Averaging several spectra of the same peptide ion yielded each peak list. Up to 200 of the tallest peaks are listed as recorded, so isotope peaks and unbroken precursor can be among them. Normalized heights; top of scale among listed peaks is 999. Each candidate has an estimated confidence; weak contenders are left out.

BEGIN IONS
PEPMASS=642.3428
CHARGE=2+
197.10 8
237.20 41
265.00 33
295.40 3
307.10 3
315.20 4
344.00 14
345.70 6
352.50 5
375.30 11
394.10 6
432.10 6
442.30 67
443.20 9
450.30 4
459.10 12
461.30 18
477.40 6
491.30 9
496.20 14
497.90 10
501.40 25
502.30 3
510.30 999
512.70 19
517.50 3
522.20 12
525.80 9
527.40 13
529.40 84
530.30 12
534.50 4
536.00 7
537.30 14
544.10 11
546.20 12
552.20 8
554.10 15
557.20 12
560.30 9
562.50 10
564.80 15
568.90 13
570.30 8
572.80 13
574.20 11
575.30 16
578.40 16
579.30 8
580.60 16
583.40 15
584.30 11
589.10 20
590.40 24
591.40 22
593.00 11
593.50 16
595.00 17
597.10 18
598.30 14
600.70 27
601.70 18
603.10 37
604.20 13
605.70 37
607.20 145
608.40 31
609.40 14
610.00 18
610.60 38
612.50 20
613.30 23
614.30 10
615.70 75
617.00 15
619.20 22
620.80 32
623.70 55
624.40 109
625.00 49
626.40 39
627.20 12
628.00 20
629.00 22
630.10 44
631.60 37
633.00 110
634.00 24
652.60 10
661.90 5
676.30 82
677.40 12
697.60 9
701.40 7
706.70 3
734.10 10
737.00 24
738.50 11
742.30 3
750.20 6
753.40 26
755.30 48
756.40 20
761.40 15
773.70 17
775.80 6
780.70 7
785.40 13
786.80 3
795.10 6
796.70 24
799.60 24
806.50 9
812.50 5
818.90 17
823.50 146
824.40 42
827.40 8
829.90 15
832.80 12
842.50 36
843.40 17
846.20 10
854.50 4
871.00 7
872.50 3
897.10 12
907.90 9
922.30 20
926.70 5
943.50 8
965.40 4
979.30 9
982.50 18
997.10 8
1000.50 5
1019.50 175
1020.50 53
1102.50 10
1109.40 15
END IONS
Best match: TYPVFFSPGLR (almost certain, 99%)
Modifications: none
Molecular formula: C63H90N14O15
Theoretical neutral mass: 1282.6710 Da
Residues the ladder does not order: T1-Y2, P3-V4, P8-R11
What each peak is: 442.30 [y4]; 529.40 [y5]; 676.30 [y6]; 823.50 [y7]; 1019.50 [y9]; 510.30 [y9 2+]; 265.00 [b2]; 755.30 [b6]; 842.50 [b7]; 590.40 [b5-H2O]; 237.20 [a2]; 633.00 [precursor-H2O 2+]; 530.30 [y5 iso1]; 677.40 [y6 iso1]; 756.40 [b6 iso1]; 843.40 [b7 iso1]; 1020.50 [y9 iso1]

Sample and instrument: Biological source: Schizosaccharomyces pombe. Tandem mass spectra were obtained by CID. Expect fragment mass errors of up to 0.5 m/z.